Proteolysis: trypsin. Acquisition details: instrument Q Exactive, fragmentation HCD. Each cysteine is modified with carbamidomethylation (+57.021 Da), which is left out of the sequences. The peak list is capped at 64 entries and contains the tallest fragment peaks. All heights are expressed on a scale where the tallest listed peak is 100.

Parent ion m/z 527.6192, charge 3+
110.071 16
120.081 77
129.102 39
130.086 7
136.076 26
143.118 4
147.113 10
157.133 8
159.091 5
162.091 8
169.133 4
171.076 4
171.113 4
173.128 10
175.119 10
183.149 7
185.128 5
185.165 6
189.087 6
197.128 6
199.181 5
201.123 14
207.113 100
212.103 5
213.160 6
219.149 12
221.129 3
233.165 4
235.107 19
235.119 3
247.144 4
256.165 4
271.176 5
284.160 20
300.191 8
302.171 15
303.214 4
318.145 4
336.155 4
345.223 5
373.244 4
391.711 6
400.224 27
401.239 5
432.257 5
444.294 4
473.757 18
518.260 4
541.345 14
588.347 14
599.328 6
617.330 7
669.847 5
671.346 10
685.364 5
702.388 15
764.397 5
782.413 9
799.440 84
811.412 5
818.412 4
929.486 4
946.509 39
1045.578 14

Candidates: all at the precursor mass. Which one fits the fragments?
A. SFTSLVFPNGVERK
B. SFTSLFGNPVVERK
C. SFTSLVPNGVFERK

Option A, SFTSLVFPNGVERK. Count of matched b and y ions: 13 for A, 6 for B and 8 for C.

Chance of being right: 99%
Annotated peaks: [(120.081, "immonium F"), (129.102, "y1-H2O"), (130.086, "y1-NH3"), (147.113, "y1"), (171.076, "internal TS-H2O"), (173.128, "internal SL-CO"), (185.165, "internal LV-CO"), (189.087, "internal TS"), (201.123, "internal SL"), (207.113, "a2"), (212.103, "internal PN"), (213.160, "internal LV"), (219.149, "internal VF-CO"), (235.107, "b2"), (247.144, "internal VF"), (284.160, "internal TSL-H2O"), (300.191, "internal SLV"), (302.171, "internal TSL"), (303.214, "y2"), (318.145, "b3-H2O"), (336.155, "b3"), (391.711, "y7-NH3 2+"), (400.224, "y7 2+"), (401.239, "internal TSLV"), (432.257, "y3"), (473.757, "y8 2+"), (518.260, "b5-H2O"), (588.347, "y5"), (617.330, "b6-H2O"), (685.364, "y6-NH3"), (702.388, "y6"), (764.397, "b7-H2O"), (782.413, "b7"), (799.440, "y7"), (929.486, "y8-NH3"), (946.509, "y8"), (1045.578, "y9")]